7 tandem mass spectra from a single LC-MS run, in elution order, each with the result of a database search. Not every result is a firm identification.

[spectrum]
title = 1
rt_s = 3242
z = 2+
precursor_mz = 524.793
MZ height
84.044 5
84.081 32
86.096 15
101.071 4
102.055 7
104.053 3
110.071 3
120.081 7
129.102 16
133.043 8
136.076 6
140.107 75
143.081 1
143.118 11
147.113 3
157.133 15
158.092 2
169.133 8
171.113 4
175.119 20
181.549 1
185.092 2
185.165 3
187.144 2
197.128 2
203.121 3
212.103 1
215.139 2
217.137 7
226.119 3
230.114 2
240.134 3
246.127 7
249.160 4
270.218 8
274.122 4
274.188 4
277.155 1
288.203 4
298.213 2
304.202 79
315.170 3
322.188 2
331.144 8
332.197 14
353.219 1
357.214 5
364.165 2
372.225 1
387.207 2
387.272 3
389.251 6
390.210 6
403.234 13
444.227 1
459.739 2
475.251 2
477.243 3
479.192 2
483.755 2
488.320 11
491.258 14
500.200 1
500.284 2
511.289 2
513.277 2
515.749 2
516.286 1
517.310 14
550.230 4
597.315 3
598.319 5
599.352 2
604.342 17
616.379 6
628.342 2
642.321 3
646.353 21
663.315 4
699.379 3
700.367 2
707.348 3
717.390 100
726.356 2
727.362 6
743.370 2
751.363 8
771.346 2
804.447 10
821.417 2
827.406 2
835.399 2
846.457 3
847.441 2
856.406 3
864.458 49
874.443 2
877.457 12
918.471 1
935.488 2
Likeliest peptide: K[Propionyl]FAEQTLR - fairly confident, 85%; alternatively another sequence or form - doubtful, 15%
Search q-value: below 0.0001
Assignments: {"175.119": "y1 +R", "288.203": "y2 +L", "389.251": "y3 +T", "517.310": "y4 +Q", "646.353": "y5 +E", "717.390": "y6 +A", "864.458": "y7 +F", "332.197": "b2 +K[Propionyl]F", "403.234": "b3 +A", "158.092": "y1-17", "372.225": "y3-17", "500.284": "y4-17", "628.342": "y5-18", "699.379": "y6-18", "700.367": "y6-17", "315.170": "b2-17", "642.321": "b5-18", "743.370": "b6-18", "157.133": "a1", "304.202": "a2", "187.144": "internal TL-28", "197.128": "internal TL-18", "212.103": "internal QT-18", "215.139": "internal TL", "230.114": "internal QT", "84.044": "imm E-18", "86.096": "imm L/I", "101.071": "imm Q", "102.055": "imm E", "120.081": "imm F"}

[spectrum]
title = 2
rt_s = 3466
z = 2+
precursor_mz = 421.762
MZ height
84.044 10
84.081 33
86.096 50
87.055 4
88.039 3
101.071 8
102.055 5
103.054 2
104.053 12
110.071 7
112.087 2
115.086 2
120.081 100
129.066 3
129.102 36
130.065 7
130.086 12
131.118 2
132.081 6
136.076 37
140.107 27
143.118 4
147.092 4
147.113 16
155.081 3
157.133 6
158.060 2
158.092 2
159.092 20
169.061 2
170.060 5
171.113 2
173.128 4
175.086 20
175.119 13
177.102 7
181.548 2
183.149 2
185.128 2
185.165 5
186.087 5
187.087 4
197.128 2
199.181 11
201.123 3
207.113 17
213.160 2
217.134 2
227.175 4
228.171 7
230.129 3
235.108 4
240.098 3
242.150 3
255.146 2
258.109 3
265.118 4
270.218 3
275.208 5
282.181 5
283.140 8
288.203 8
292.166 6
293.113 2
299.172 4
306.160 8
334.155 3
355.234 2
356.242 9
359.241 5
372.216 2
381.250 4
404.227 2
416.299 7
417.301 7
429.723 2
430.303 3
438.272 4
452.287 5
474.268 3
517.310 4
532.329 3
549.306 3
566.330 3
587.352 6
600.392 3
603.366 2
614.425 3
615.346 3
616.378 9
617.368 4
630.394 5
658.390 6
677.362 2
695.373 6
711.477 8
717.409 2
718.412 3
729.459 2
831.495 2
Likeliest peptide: MPK[Propionyl]VALK - leaning, 75%; alternatively another sequence or form - doubtful, 25%
Assignments: {"147.113": "y1 +K", "430.303": "y4 +VAL", "614.425": "y5 +K[Propionyl]", "711.477": "y6 +P", "356.242": "y6(2+)", "292.166": "b5(2+)", "129.102": "y1-18", "130.086": "y1-17", "84.081": "imm K-17", "86.096": "imm L/I", "104.053": "imm M"}

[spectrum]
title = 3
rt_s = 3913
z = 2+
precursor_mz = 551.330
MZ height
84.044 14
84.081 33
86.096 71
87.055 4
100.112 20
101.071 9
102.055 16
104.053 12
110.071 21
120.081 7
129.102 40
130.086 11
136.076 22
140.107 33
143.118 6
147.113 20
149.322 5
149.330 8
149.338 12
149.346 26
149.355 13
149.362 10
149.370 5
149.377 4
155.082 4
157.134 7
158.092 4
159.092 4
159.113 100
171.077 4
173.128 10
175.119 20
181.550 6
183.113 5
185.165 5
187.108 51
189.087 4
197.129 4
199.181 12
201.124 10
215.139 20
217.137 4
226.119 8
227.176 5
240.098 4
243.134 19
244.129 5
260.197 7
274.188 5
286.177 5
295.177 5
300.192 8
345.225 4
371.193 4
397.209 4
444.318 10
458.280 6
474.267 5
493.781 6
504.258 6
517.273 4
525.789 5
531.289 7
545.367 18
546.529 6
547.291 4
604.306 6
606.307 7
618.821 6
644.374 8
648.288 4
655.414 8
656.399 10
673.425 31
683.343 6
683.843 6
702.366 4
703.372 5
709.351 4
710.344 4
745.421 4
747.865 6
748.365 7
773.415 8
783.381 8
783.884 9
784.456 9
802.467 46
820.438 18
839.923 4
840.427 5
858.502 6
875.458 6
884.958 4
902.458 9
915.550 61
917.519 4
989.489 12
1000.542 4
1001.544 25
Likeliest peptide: SVLEQTK[Propionyl]LK - fairly confident, 90%
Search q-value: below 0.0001
Assignments: {"147.113": "y1 +K", "260.197": "y2 +L", "444.318": "y3 +K[Propionyl]", "545.367": "y4 +T", "673.425": "y5 +Q", "802.467": "y6 +E", "915.550": "y7 +L", "458.280": "y7(2+)", "187.108": "b2 +SV", "300.192": "b3 +L", "129.102": "y1-18", "130.086": "y1-17", "655.414": "y5-18", "656.399": "y5-17", "784.456": "y6-18", "159.113": "a2", "371.193": "internal LEQ", "84.044": "imm E-18", "84.081": "imm K-17", "86.096": "imm L/I", "101.071": "imm Q", "102.055": "imm E"}

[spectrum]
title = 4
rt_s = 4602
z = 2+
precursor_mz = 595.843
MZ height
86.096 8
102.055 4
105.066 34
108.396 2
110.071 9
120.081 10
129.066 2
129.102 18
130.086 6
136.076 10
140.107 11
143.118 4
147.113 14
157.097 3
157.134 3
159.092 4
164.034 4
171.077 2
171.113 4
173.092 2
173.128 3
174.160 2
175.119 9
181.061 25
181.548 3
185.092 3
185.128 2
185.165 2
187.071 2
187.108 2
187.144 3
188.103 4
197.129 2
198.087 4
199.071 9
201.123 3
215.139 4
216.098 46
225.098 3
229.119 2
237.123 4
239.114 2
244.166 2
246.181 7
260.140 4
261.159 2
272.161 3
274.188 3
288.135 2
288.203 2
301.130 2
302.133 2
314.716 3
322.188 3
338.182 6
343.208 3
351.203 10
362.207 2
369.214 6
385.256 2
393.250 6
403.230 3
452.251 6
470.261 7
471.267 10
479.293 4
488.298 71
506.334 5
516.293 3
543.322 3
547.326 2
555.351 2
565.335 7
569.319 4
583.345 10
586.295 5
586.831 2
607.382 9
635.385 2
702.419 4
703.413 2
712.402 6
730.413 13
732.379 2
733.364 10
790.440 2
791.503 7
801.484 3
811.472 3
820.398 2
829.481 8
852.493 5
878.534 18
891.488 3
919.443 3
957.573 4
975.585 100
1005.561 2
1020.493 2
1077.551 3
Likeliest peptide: SQPSK[Propionyl]TLFVK - fairly confident, 90%
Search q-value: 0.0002
Assignments: {"147.113": "y1 +K", "246.181": "y2 +V", "393.250": "y3 +F", "506.334": "y4 +L", "607.382": "y5 +T", "791.503": "y6 +K[Propionyl]", "878.534": "y7 +S", "975.585": "y8 +P", "488.298": "y8(2+)", "216.098": "b2 +SQ", "129.102": "y1-18", "130.086": "y1-17", "957.573": "y8-18", "479.293": "y8-18(2+)", "543.322": "y9-18(2+)", "198.087": "b2-18", "199.071": "b2-17", "188.103": "a2", "157.097": "internal PS-28", "185.092": "internal PS", "187.144": "internal TL-28", "197.129": "internal TL-18", "215.139": "internal TL", "244.166": "internal SK[Propionyl]-28", "261.159": "internal LF", "272.161": "internal SK[Propionyl]", "351.203": "internal PSK[Propionyl]-18", "362.207": "internal TLF", "369.214": "internal PSK[Propionyl]", "470.261": "internal PSK[Propionyl]T", "583.345": "internal PSK[Propionyl]TL", "730.413": "internal PSK[Propionyl]TLF", "86.096": "imm L/I", "120.081": "imm F"}

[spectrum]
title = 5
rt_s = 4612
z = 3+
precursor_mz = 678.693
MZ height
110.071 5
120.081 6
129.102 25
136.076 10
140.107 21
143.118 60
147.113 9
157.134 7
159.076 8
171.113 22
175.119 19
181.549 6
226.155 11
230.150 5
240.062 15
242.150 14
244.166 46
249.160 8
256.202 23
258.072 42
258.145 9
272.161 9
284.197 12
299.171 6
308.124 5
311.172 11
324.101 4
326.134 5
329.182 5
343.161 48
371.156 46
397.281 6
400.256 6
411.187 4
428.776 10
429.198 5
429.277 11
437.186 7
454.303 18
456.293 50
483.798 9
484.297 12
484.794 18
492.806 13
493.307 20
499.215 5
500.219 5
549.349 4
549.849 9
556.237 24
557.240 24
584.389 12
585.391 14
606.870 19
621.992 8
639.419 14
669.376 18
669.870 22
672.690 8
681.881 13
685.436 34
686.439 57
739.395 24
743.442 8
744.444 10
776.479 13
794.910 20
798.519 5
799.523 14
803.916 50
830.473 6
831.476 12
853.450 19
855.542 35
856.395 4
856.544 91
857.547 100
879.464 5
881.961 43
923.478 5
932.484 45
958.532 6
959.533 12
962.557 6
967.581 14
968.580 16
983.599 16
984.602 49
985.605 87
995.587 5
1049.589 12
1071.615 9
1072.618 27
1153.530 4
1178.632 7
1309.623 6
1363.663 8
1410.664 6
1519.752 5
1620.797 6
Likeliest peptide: GITGVEDK[Propionyl]ESWHGKPLPK - fairly confident, 90%
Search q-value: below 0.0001
Assignments: {"147.113": "y1 +K", "244.166": "y2 +P", "454.303": "y4 +PL", "639.419": "y6 +GK", "776.479": "y7 +H", "962.557": "y8 +W", "1049.589": "y9 +S", "1178.632": "y10 +E", "681.881": "y11(2+) +K[Propionyl]", "739.395": "y12(2+) +D", "803.916": "y13(2+) +E", "853.450": "y14(2+) +V", "881.961": "y15(2+) +G", "932.484": "y16(2+) +T", "621.992": "y16(3+)", "171.113": "b2 +GI", "272.161": "b3 +T", "329.182": "b4 +G", "129.102": "y1-18", "226.155": "y2-18", "794.910": "y13-18(2+)", "923.478": "y16-18(2+)", "311.172": "b4-18", "143.118": "a2", "672.690": "parent-18(3+)", "258.145": "internal TGV", "411.187": "internal EDK[Propionyl]-18", "429.198": "internal EDK[Propionyl]", "110.071": "imm H"}

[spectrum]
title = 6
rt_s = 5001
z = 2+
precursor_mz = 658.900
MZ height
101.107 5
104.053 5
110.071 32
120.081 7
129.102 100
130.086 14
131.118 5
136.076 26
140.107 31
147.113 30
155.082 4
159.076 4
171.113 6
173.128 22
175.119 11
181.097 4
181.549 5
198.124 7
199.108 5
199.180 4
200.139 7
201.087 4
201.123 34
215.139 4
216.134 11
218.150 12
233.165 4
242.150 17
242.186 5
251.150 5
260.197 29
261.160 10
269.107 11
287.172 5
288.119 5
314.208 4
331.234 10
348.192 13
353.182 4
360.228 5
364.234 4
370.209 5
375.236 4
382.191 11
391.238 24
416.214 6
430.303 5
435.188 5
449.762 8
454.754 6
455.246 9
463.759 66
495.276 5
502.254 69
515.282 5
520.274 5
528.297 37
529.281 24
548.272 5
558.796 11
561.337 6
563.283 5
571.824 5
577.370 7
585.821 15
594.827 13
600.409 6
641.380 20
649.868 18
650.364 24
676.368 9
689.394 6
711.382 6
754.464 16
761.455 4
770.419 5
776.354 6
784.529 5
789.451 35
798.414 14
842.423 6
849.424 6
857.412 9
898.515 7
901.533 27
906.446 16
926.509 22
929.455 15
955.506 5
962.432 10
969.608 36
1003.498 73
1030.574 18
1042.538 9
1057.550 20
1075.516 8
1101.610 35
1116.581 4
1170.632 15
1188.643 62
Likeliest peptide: YK[Propionyl]GQK[Propionyl]GLVIAK - tentative, 40%; alternatively another sequence or form - tentative, 60%
Assignments: {"147.113": "y1 +K", "218.150": "y2 +A", "331.234": "y3 +I", "430.303": "y4 +V", "600.409": "y6 +GL", "784.529": "y7 +K[Propionyl]", "969.608": "y9 +GQ", "577.370": "y10(2+) +K[Propionyl]", "348.192": "b2 +YK[Propionyl]", "129.102": "y1-18", "130.086": "y1-17", "200.139": "y2-18", "201.123": "y2-17", "314.208": "y3-17", "101.107": "imm K", "136.076": "imm Y"}

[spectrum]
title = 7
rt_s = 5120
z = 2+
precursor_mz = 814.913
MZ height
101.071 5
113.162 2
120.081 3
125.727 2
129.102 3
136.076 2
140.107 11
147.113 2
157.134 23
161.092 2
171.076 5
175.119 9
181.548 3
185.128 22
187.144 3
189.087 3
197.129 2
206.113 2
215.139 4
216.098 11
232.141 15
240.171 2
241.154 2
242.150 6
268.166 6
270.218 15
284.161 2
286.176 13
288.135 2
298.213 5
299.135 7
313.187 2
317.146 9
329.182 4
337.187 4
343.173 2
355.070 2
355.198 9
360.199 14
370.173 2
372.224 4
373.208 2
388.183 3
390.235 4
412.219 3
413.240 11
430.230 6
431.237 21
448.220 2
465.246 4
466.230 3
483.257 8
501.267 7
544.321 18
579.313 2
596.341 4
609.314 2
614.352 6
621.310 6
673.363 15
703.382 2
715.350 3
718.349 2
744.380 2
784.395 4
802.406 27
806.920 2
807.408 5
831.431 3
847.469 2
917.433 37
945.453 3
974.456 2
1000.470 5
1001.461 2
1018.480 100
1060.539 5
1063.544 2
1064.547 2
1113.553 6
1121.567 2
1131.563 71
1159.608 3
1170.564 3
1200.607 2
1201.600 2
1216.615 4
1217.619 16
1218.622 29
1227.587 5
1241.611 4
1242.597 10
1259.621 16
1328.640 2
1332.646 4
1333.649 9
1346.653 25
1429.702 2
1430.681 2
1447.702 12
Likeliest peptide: none found

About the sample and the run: Organisms in this study: Escherichia coli and Homo sapiens. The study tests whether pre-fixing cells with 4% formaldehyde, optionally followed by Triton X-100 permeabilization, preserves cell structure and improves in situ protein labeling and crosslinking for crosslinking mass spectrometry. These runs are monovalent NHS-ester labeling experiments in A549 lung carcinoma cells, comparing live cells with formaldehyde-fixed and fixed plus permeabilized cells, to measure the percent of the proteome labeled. Sample details: strain: A549; material: cells; treatment: no fixation; dose: 1 mM labeling reagent; time: 30 min labeling; medium: Ham's F-12K with 10% FBS. Digestion of the proteins employed trypsin. Which instrument and fragmentation? Orbitrap Eclipse and HCD.